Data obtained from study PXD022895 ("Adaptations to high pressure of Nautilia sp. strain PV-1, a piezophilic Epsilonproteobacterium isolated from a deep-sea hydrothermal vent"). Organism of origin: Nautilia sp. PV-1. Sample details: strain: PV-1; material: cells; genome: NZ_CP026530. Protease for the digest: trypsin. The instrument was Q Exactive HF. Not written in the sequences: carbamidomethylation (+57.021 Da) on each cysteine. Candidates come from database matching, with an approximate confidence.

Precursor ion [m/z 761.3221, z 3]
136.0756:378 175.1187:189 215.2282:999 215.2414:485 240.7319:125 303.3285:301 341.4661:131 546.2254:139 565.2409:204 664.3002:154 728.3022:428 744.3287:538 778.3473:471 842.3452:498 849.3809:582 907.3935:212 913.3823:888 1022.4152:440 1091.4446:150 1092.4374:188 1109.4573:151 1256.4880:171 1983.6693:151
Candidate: AYEHTAAYDSM(ox)IANYM(ox)NER - 99%
Formula: C96H140N26O35S2
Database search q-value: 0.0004
From protein: Bifunctional purine biosynthesis protein PurH (purH, B9L973)
Neutral mass: 2280.944 Da
Order not shown by the fragments: A1-A7, M16-E18
Labelled peaks:
| m/z | ion |
|---|---|
| 175.1187 | y1 |
| 565.2409 | y4 |
| 728.3022 | y5 |
| 842.3452 | y6 |
| 913.3823 | y7 |
| 744.3287 | b7 |
| 907.3935 | b8 |
| 1022.4152 | b9 |
| 1109.4573 | b10 |
| 1256.4880 | b11 |
| 664.3002 | y5-CH4SO |
| 778.3473 | y6-CH4SO |
| 849.3809 | y7-CH4SO |
| 1091.4446 | b10-H2O |
| 546.2254 | b10-H2O²⁺ |
| 136.0756 | Y immonium |